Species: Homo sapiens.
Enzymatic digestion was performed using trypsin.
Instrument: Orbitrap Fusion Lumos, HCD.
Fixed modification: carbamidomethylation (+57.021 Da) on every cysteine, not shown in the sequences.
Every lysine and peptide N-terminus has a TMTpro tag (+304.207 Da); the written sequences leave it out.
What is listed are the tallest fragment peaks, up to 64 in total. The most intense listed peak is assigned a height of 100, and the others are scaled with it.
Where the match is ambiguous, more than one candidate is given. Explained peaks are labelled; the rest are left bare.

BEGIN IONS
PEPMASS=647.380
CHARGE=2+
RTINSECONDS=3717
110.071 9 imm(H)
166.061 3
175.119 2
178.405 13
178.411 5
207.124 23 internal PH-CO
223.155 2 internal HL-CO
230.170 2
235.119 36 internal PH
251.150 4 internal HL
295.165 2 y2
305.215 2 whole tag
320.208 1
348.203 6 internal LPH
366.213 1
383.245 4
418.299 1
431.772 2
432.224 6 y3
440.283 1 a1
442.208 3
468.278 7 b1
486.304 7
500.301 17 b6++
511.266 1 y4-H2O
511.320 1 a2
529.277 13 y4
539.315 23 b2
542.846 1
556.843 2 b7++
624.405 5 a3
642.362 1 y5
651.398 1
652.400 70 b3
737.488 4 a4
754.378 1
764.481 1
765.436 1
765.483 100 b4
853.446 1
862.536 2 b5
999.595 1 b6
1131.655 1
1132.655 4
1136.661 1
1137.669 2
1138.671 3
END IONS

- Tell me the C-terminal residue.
  Tyrosine [Y].

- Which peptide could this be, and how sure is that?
  YALLPHLY
Match confidence: 99%

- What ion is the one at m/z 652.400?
  The peak at m/z 652.400 belongs to b3, i.e. the first 3 residues (YAL), charge 1+.